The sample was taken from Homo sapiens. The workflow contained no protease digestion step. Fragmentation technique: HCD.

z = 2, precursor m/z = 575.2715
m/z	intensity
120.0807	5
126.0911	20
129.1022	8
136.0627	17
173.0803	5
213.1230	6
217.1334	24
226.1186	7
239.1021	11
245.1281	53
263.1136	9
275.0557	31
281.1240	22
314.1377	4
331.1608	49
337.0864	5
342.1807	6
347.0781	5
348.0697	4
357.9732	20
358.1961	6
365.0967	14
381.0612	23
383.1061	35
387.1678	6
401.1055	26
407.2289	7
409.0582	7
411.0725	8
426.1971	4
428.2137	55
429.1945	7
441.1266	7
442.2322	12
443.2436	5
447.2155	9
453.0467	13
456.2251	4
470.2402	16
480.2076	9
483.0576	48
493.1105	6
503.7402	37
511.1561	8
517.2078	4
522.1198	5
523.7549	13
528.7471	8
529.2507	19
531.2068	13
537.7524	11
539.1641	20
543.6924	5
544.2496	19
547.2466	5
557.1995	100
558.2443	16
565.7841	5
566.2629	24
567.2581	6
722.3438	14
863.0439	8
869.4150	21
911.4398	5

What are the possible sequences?
[+42.0106]-THFNKGPSYG, probability 99%

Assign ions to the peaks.
120.0807: immonium F, 239.1021: y2, 263.1136: b2-H2O, 281.1240: b2, 447.2155: b8-H2O^2, 456.2251: b8^2, 480.2076: y5, 503.7402: y9^2, 528.7471: b9-H2O^2, 537.7524: b9^2, 566.2629: precursor-H2O^2, 722.3438: y7, 869.4150: y8, 911.4398: b8

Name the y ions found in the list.
y2, y5, y7, y8 and y9.

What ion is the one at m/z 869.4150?
The peak at m/z 869.4150 comes from y8, that is, the last 8 residues (FNKGPSYG), charge 1+.

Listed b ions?
b2, b8 and b9.